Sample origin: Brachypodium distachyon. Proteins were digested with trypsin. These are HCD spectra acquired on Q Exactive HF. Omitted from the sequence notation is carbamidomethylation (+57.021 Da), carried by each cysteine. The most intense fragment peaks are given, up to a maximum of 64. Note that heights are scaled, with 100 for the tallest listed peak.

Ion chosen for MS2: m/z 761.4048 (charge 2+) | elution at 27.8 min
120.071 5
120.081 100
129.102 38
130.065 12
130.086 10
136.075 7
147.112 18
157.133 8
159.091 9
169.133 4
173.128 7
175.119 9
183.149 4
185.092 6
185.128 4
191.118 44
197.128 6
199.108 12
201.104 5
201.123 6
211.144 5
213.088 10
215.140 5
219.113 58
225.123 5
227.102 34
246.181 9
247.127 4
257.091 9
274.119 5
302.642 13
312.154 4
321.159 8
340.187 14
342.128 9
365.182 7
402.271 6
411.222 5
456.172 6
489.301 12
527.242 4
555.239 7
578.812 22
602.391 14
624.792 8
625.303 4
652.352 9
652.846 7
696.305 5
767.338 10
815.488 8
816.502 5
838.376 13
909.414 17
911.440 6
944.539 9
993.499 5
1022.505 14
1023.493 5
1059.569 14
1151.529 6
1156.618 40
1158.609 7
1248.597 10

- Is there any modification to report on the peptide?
  Nope.

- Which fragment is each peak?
  y1+ +K 147.112, y2+ +V 246.181, y4+ +GV 402.271, y5+ +S 489.301, y6+ +L 602.391, y8+ +NV 815.488, y9+ +E 944.539, y10+ +D 1059.569, y11+ +P 1156.618, y11++ 578.812, y12++ +F 652.352, b2+ +AF 219.113, y1-H2O+ 129.102, y1-NH3+ 130.086, b2-H2O+ 201.104, a2+ 191.118, int LS-CO 173.128, int PD-CO 185.092, int LS 201.123, int PD 213.088, int PDE 342.128, int PDEN 456.172, int PDENV 555.239, imm F 120.081

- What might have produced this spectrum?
  AFFPDENVLSGVVK - 99%

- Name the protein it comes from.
  phosphoribosylformylglycinamidine synthase (LOC100822243, A0A0Q3JFG1), residues 1323 to 1336; the same sequence is also encoded elsewhere (other genes: 1).

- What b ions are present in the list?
  b2.